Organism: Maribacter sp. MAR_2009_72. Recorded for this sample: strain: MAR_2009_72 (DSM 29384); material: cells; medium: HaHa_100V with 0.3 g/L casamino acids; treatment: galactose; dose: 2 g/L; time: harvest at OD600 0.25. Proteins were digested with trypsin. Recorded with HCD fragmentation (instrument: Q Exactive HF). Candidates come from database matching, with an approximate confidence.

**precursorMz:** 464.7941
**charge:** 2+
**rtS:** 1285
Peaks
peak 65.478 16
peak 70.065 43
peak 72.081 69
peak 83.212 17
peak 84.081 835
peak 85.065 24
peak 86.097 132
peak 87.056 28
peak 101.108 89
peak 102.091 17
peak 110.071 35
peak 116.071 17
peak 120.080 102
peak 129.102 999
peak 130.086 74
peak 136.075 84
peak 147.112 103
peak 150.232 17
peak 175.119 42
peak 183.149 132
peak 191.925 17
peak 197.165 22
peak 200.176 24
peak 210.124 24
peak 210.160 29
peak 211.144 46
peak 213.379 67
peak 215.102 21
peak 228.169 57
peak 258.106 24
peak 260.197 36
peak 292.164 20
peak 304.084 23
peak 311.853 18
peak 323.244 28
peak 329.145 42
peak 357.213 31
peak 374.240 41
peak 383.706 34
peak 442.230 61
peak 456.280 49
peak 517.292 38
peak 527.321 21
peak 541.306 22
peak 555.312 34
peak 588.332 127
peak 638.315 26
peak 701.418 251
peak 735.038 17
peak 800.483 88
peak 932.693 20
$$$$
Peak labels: 147.112 -> y1 +K; 260.197 -> y2 +L; 374.240 -> y3 +N; 517.292 -> y4 +E[+14.0157]; 588.332 -> y5 +A; 701.418 -> y6 +L; 800.483 -> y7 +V; 228.169 -> b2 +KV; 129.102 -> y1-H2O; 130.086 -> y1-NH3; 357.213 -> y3-NH3; 210.160 -> b2-H2O; 211.144 -> b2-NH3; 323.244 -> b3-H2O; 101.108 -> a1; 200.176 -> a2; 456.280 -> precursor-NH3 2+; 329.145 -> internal-AE[+14.0157]N; 442.230 -> internal-LAE[+14.0157]N; 72.081 -> immonium V; 84.081 -> immonium K-NH3; 86.097 -> immonium L/I; 87.056 -> immonium N
Top candidate: KVLAE[+14.0157]NLK, very likely, 90%
Precursor mass error: -1.8 ppm | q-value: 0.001 | Observed mass: 927.574 Da | Residues whose order the peaks leave open: none